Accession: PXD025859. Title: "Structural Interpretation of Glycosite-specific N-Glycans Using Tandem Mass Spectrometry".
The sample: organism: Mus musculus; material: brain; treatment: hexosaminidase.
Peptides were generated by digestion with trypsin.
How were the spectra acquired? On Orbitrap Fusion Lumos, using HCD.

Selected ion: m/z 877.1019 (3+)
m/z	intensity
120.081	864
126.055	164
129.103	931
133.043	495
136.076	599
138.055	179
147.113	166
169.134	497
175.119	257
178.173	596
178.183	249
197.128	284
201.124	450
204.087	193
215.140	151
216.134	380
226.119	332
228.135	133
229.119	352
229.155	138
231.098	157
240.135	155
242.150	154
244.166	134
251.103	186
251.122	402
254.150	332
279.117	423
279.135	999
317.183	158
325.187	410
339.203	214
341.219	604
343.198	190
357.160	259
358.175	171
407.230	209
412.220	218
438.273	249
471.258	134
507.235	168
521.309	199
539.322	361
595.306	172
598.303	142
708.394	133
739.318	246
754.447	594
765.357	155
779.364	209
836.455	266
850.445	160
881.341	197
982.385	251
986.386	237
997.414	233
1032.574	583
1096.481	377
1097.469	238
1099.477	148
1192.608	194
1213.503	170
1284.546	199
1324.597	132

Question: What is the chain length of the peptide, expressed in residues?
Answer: It contains 24 residues.

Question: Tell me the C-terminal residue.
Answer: Tyrosine, written Y.

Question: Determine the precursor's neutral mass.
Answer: (m/z − 1.00728) × 3 = 2628.284 Da.

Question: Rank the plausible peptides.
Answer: MFMSELSGNVIDIC[+57.0215]PVGALTSKPY, probability 99%

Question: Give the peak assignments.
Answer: 279.135 [y_2], 120.081 [immonium F], 341.219 [internal VGAL], 136.076 [immonium Y], 1032.574 [y_10], 133.043 [immonium C(cam)], 279.117 [b_2], 325.187 [internal PVGA], 251.122 [a_2], 1096.481 [b_10], 539.322 [internal PVGALT], 254.150 [internal PVG], 836.455 [y_8], 357.160 [internal C[+57.0215]PV], 438.273 [internal PVGAL], 739.318 [b_6], 997.414 [b_9], 407.230 [y_3], 1192.608 [y_11], 343.198 [internal GALT], 595.306 [y_5], 358.175 [internal SGNV], 317.183 [internal TSK], 242.150 [internal GAL], 228.135 [internal VGA], 708.394 [y_6], 1324.597 [b_12]

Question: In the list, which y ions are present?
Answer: y2, y3, y5, y6, y8, y10 and y11.

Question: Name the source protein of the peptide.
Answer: NADH-ubiquinone oxidoreductase 75 kDa subunit, mitochondrial (Ndufs1, Q91VD9, Mus musculus), residues 213 to 236.

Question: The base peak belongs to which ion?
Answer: m/z 279.135 is assigned as y_2, that is, the last 2 residues (PY), charge 1+.